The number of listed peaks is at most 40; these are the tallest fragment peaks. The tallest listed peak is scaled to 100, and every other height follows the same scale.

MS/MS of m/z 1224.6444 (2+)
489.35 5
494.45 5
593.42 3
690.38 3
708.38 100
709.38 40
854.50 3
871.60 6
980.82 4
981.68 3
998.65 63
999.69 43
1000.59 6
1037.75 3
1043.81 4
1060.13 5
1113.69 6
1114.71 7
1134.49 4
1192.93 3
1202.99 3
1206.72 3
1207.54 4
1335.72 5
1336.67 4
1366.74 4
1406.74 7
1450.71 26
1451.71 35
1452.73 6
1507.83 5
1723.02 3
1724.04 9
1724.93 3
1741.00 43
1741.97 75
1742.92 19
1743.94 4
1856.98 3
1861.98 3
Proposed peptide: [TMT6plex]-TYVDPHTYEDPNQAVLK[TMT6plex] [very high]
Mods: a TMT 6/10/11-plex tag on the N-terminus and a TMT 6/10/11-plex tag on K17 | Elemental formula: C105[13C]8H172N24[15N]2O34 | Theoretical neutral mass: 2447.2738 Da | Backbone bonds with an ion: 7 of 16 | From protein: Ephrin type-A receptor 2 (EPHA2, P29317)
Peaks accounted for:
489.35 5 y2
494.45 5 b2
593.42 3 b3
690.38 3 b4-H2O
708.38 100 b4
709.38 40 b4 isotope
854.50 3 unknown
871.60 6 unknown
980.82 4 unknown
981.68 3 unknown
998.65 63 y7
999.69 43 y7 isotope
1000.59 6 unknown
1037.75 3 unknown
1043.81 4 unknown
1060.13 5 unknown
1113.69 6 y8
1114.71 7 unknown
1134.49 4 unknown
1192.93 3 unknown
1202.99 3 unknown
1206.72 3 b8
1207.54 4 unknown
1335.72 5 b9
1336.67 4 b9 isotope
1366.74 4 unknown
1406.74 7 unknown
1450.71 26 b10
1451.71 35 unknown
1452.73 6 unknown
1507.83 5 unknown
1723.02 3 y13-H2O
1724.04 9 y13-NH3
1724.93 3 y13-NH3 isotope
1741.00 43 y13
1741.97 75 unknown
1742.92 19 unknown
1743.94 4 unknown
1856.98 3 unknown
1861.98 3 unknown

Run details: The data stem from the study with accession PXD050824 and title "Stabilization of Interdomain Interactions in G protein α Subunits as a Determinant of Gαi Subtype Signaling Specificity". Sample source (organism): Homo sapiens. On-bead tryptic digestion of proximity-labeled proteins, TMT 11-plex labeling, high-pH reversed-phase fractionation into eight fractions; nanoLC C18 50 cm, Orbitrap Fusion with multinotch SPS-MS3 quantitation. Protein digestion was performed with trypsin. Which instrument and fragmentation? Orbitrap Fusion and CID. Fragments were measured at unit resolution, so match them within 0.5 m/z.